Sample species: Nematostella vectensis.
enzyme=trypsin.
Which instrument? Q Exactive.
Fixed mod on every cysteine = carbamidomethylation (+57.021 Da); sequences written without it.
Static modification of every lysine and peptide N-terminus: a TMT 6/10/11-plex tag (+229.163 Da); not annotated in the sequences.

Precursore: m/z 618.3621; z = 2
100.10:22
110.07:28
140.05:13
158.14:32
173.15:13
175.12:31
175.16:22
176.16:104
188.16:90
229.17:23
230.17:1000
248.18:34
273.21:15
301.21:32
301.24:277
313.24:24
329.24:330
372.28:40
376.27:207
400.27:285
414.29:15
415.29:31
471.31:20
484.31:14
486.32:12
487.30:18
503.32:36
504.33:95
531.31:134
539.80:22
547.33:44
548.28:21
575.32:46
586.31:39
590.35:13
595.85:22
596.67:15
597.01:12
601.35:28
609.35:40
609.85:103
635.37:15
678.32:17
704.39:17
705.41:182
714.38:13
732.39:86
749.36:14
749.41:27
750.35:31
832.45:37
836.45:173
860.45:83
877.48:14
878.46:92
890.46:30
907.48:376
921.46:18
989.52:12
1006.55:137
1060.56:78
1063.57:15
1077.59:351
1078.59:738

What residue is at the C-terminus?
It is lysine (K).

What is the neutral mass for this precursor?
Neutral mass = 2 × (m/z − 1.00728) = 1234.710 Da.

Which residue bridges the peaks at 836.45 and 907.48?
Difference 71.03, in line with alanine (A) (residue mass 71.04).

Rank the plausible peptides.
VAMSNQK
Probability: 0.95

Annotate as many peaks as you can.
376.27  y1 +K
504.33  y2 +Q
705.41  y4 +SN
836.45  y5 +M
907.48  y6 +A
329.24  b1 +V
400.27  b2 +A
531.31  b3 +M
732.39  b5 +SN
860.45  b6 +Q
486.32  y2-H2O
487.30  y2-NH3
601.35  y3-NH3
890.46  y6-NH3
714.38  b5-H2O
301.24  a1
372.28  a2
503.32  a3
704.39  a5
832.45  a6
609.35  parent-H2O++
609.85  parent-NH3++
230.17  tag ion

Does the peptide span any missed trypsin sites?
Zero.

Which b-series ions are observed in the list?
b1, b2, b3, b5 and b6.

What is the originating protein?
C2 domain-containing protein (NEMVEDRAFT_v1g98802, A7RZG6), residues 34 to 40.